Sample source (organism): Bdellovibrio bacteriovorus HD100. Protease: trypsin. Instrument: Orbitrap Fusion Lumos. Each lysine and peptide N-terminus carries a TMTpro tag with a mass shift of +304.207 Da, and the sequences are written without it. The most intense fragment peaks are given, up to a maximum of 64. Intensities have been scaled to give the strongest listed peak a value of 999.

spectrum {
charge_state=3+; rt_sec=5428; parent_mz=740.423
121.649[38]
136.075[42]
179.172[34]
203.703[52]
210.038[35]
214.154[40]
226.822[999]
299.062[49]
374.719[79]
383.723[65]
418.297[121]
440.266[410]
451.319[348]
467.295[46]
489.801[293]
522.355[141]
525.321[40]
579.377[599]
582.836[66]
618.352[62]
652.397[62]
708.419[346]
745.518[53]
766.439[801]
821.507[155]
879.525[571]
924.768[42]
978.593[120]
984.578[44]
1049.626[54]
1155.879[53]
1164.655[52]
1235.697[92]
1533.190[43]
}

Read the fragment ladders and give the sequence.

Converting the precursor at m/z 740.423 (3+) to neutral mass gives 2218.247 Da.

y series, C-terminal residue first, counted from water plus a proton (19.018):
y1 451.319: +432.301 = K(+304.21)
y2 522.355: +71.036 = A
y3 579.377: +57.022 = G
y4 708.419: +129.042 = E
y5 821.507: +113.088 = L/I
Final y -> MH+: 1397.75 = a stretch that the mass alone does not identify

Start at 1.007 (a proton) and follow the b series from the N-terminus:
b1 418.297: +417.290 = L/I with the terminal +304.21
b3 652.397: +234.100 = a gap (could be A + Y, or F + S, or H + P, in either order)
b4 766.439: +114.042 = N
b5 879.525: +113.086 = L/I
b6 978.593: +99.068 = V
b7 1049.626: +71.033 = A
b8 1164.655: +115.029 = D
b9 1235.697: +71.042 = A

Between the cleavages of b 1235.697 and y 821.507, by the precursor mass: 163.06 = Y

The steps fix L(234.100 Da)NLVADAYLEGAK, where a mass stands for residues that they leave open. Read L as L or I.

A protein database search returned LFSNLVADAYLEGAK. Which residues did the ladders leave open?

The gap of 234.100 is FS, calculated 234.100.
The whole peptide comes to 2218.249 Da, against 2218.247 measured.

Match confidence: 99%
Peak labels: y1+ 451.32, y2+ 522.36, y3+ 579.38, y4+ 708.42, y5+ 821.51, b1+ 418.30, b3+ 652.40, b4+ 766.44, b5+ 879.53, b6+ 978.59, b7+ 1049.63, b8+ 1164.66, b9+ 1235.70, Imm-Y 136.08